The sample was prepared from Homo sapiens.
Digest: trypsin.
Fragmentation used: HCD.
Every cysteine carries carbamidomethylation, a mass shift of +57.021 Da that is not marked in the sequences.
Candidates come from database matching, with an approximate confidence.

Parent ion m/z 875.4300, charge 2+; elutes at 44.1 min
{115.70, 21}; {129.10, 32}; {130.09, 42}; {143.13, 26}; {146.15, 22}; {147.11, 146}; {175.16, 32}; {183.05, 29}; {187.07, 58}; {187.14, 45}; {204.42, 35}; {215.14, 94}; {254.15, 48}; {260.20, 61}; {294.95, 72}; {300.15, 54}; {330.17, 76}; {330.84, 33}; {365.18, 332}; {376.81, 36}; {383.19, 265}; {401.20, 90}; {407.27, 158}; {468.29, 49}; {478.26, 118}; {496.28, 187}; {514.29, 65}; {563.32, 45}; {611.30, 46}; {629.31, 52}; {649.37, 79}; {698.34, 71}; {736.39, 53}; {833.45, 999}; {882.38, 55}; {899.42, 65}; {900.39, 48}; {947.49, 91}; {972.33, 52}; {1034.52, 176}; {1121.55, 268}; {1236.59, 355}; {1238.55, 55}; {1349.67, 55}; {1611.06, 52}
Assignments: 129.10: y1-H2O | 130.09: y1-NH3 | 147.11: y1 | 187.07: b2 | 187.14: int. IT-CO | 215.14: int. IT | 260.20: y2 | 300.15: b3 | 330.17: int. TLN(deam) | 383.19: b4-H2O | 401.20: b4 | 407.27: y3 | 496.28: b5-H2O | 514.29: b5 | 611.30: b6-H2O | 629.31: b6 | 649.37: y6 | 698.34: b7-H2O | 736.39: y7 | 833.45: y8 | 899.42: b9-H2O | 900.39: b9-NH3 | 947.49: y9 | 1034.52: y10 | 1121.55: y11 | 1236.59: y12 | 1349.67: y13
Likeliest peptide: EGITLN(deam)SSNPSGNAFLK
Match confidence: good
Modified residues: deamidation on N6; Chemical formula: C75H120N20O28; Theoretical neutral mass: 1748.8581 Da; Precursor mass error: -7.2 ppm; Backbone bonds with an ion: 13 of 16; Taxon: Homo sapiens; Neutral mass: 1748.845 Da; Order not fixed by the main ion series: E1-G2, G12-A14